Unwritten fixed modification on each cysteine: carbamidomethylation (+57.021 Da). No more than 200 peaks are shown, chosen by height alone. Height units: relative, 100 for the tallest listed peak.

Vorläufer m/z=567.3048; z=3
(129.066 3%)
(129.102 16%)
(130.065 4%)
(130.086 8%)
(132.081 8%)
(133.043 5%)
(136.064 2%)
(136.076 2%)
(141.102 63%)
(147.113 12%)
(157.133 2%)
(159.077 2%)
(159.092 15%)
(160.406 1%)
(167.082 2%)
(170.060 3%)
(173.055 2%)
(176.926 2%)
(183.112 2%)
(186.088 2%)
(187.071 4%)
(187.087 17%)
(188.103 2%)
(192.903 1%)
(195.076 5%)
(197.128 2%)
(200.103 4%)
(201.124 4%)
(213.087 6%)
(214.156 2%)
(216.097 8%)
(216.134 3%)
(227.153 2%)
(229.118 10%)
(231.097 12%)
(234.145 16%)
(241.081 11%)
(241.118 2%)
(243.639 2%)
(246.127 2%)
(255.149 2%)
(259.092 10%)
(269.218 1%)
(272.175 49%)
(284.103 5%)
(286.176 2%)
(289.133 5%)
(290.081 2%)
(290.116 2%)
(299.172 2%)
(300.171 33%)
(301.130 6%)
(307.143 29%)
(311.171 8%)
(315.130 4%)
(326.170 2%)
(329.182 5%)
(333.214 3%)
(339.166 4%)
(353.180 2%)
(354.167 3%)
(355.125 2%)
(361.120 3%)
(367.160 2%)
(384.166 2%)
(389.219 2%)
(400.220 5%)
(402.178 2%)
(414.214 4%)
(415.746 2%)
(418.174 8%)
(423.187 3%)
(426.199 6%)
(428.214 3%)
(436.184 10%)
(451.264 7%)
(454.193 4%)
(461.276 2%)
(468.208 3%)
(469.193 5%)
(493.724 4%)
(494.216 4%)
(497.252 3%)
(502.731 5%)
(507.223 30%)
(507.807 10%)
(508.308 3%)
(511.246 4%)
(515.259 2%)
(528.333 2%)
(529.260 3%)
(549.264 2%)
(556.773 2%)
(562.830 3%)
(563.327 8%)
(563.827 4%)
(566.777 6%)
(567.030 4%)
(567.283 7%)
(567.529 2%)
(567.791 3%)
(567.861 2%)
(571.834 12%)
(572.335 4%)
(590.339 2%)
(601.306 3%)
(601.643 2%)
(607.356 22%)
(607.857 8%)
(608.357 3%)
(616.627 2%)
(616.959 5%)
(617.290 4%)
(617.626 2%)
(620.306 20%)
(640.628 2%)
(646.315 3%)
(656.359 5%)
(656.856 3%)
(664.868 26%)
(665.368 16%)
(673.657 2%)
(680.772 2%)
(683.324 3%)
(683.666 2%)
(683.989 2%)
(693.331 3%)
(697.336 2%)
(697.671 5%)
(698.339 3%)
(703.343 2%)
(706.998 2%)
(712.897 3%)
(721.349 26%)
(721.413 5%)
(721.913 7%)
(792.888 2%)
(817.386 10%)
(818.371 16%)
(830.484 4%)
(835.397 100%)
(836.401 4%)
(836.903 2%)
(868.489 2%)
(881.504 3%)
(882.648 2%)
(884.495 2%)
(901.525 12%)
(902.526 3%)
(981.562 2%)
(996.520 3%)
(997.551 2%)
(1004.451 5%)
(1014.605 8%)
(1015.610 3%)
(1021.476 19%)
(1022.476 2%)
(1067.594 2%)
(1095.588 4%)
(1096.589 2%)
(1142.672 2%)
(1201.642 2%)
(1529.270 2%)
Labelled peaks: 129.102 = y(1)-H2O, 130.086 = y(1)-NH3, 147.113 = y(1), 216.134 = y(2)-H2O, 231.097 = a(2), 234.145 = y(2), 241.081 = b(2)-H2O, 259.092 = b(2), 299.172 = int(LAN), 315.130 = int(DAQ), 333.214 = y(3), 354.167 = b(3)-H2O, 415.746 = y(7)²⁺, 428.214 = int(LDAQ), 451.264 = y(8)²⁺, 461.276 = y(4), 469.193 = b(4)-H2O, 507.807 = y(9)²⁺, 508.308 = y(9)²⁺ 13C, 562.830 = y(10)-H2O²⁺, 563.327 = y(10)-NH3²⁺, 563.827 = y(10)-NH3²⁺ 13C, 571.834 = y(10)²⁺, 572.335 = y(10)²⁺ 13C, 607.356 = y(11)²⁺, 607.857 = y(11)²⁺ 13C, 608.357 = y(11)²⁺ 13C2, 656.359 = y(12)-NH3²⁺, 656.856 = y(12)-NH3²⁺ 13C, 664.868 = y(12)²⁺, 665.368 = y(12)²⁺ 13C, 712.897 = y(13)-NH3²⁺, 721.413 = y(13)²⁺, 721.913 = y(13)²⁺ 13C, 830.484 = y(7), 884.495 = y(8)-NH3, 901.525 = y(8), 902.526 = y(8) 13C, 1014.605 = y(9), 1015.610 = y(9) 13C, 1142.672 = y(10)
Likeliest peptide: EELDAQLANRVQVSK
Match confidence: 0.99
Chemical formula: C71H122N22O26; Precursor mass error: +1.5 ppm; Taxon: Trichoplusia ni; Order taken from the database: N9-V11

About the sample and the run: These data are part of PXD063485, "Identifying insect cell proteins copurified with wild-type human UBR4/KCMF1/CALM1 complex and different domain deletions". The sample was sourced from Trichoplusia ni. The sample: strain: High Five cells; material: purified recombinant human UBR4/KCMF1/CALM1 complex with copurified insect proteins; extract: HisTrap affinity and size-exclusion purification. Digested with trypsin. The fragmentation method was HCD, and the measurements were made on Orbitrap Exploris 480.